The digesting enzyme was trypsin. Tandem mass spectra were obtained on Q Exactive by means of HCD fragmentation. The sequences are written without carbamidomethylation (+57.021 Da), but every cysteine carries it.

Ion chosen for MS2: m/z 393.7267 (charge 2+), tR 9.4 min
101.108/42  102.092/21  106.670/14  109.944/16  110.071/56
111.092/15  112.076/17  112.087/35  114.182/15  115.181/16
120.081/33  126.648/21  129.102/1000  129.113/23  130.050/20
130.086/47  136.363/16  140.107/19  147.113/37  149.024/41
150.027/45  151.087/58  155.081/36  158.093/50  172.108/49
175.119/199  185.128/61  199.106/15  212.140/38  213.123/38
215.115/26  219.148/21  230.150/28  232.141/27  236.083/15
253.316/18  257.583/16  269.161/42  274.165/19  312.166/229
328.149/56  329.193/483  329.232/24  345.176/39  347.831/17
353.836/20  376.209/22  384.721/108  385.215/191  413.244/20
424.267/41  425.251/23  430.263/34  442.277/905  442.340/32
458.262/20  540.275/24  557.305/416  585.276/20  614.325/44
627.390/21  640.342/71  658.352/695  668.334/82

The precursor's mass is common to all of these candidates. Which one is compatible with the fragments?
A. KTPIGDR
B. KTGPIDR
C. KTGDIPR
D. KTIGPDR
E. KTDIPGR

Select E (KTDIPGR). Matching b and y ions: 4 for A, 4 for B, 4 for C, 4 for D and 9 for E.

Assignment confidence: very strong, 99%
Peaks accounted for:
y1: 175.119
y2: 232.141
y3: 329.193
y4: 442.277
y5: 557.305
y6: 658.352
b2: 230.150
b3: 345.176
b4: 458.262
y1-NH3: 158.093
y2-NH3: 215.115
y3-NH3: 312.166
y4-H2O: 424.267
y4-NH3: 425.251
y5-NH3: 540.275
y6-H2O: 640.342
b2-H2O: 212.140
b2-NH3: 213.123
b3-NH3: 328.149
a1: 101.108
a4: 430.263
prec-H2O++: 384.721
prec-NH3++: 385.215
int(PG): 155.081
imm. R-NH3: 112.087
imm. R: 129.113